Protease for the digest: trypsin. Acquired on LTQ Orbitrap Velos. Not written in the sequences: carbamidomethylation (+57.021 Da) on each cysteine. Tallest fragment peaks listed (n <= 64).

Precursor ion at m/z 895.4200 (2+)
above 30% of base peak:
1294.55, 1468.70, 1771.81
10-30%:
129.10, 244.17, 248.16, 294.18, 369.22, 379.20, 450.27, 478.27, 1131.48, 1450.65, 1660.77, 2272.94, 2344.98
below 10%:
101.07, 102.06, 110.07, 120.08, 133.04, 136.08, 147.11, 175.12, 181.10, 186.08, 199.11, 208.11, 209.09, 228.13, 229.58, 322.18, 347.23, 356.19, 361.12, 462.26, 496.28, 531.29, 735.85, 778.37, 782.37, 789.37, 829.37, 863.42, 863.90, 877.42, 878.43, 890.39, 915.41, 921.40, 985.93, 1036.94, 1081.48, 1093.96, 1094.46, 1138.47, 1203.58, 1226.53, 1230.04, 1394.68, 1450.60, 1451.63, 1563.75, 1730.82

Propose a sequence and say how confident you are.
EPLGVYSESHNDDVTK, 0.90

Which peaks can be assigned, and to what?
102.06	a1
110.07	Imm-H
129.10	y1-H2O
136.08	Imm-Y
147.11	y1
199.11	a2
209.09	b2-H2O
248.16	y2
322.18	b3-H2O
347.23	y3
379.20	b4-H2O
462.26	y4
478.27	b5-H2O
496.28	b5
782.37	y14^2
915.41	y8
1081.48	b10-H2O
1131.48	y10
1294.55	y11
1450.65	y13
1563.75	y14
1660.77	y15

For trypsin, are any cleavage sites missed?
Missed sites: 0.

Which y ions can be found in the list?
y1, y2, y3, y4, y8, y10, y11, y13, y14 and y15.

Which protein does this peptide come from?
WD repeat-containing protein 89 (WDR89, A0A8V0Z3Z7), residues 430 to 445.